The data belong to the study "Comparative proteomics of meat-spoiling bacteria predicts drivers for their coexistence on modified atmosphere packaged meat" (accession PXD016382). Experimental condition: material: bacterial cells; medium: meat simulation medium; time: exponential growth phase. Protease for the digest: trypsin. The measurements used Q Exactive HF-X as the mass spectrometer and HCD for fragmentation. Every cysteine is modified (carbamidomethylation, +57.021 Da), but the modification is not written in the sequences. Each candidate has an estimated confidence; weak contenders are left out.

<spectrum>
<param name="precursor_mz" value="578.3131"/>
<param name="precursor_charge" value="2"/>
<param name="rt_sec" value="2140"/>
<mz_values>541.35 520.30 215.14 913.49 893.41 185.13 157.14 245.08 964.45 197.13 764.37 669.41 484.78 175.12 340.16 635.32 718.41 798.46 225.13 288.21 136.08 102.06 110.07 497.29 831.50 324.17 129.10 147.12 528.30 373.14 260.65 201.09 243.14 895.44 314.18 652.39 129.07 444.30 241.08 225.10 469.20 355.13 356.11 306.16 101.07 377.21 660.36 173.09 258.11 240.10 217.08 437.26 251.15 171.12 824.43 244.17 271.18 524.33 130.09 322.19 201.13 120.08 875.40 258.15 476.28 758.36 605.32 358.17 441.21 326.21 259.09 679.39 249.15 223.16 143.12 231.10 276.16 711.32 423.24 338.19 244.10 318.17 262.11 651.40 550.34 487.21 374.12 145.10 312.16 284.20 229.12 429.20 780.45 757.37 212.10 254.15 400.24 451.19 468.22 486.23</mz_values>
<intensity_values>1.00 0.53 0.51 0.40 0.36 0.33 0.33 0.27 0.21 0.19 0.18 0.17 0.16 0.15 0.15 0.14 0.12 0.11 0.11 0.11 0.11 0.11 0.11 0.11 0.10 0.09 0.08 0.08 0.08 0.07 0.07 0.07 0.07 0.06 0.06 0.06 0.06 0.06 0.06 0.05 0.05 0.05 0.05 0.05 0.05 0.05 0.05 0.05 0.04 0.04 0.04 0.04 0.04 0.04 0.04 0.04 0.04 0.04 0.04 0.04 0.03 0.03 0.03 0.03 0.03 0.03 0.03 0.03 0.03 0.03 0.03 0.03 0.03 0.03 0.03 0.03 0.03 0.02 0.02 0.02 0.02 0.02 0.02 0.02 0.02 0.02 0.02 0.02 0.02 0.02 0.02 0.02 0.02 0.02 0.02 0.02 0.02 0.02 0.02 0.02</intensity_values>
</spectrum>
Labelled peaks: Q immonium = 101.07, a1 = 102.06, y1 = 175.12, a2 = 215.14, b2-H2O = 225.13, b2 = 243.14, internal PGV = 254.15, y5 2+ = 271.18, y2 = 288.21, b3-H2O = 340.16, internal DEQ-H2O = 355.13, b3 = 358.17, internal DEQ = 373.14, y4 = 444.30, b4-H2O = 469.20, internal IDEQ = 486.23, b4 = 487.21, y5-NH3 = 524.33, y5 = 541.35, y6-NH3 = 652.39, y6 = 669.41, y7-H2O = 780.45, y7 = 798.46, y8 = 913.49
Call: EIDEQPGVIR
Est. probability: 99%
Chemical formula: C49H82N14O18
Calculated mass: 1154.5932 Da
Mass error: +16.0 ppm
Explained intensity: 38%
Source protein: Glutamine--fructose-6-phosphate aminotransferase [isomerizing] (glmS, A0A2X0QFP9)
Residues whose order the peaks leave open: E1-I2, G7-V8
Probably mixed in: VSHLIEVTEK/2 at m/z 577.83, with y1 = 147.12, y2 = 276.16, b3 = 324.17, y3 = 377.21, b4 = 437.26, y4 = 476.28, b5 = 550.34, y5 = 605.32, b6 = 679.39, y6 = 718.41, y7 = 831.50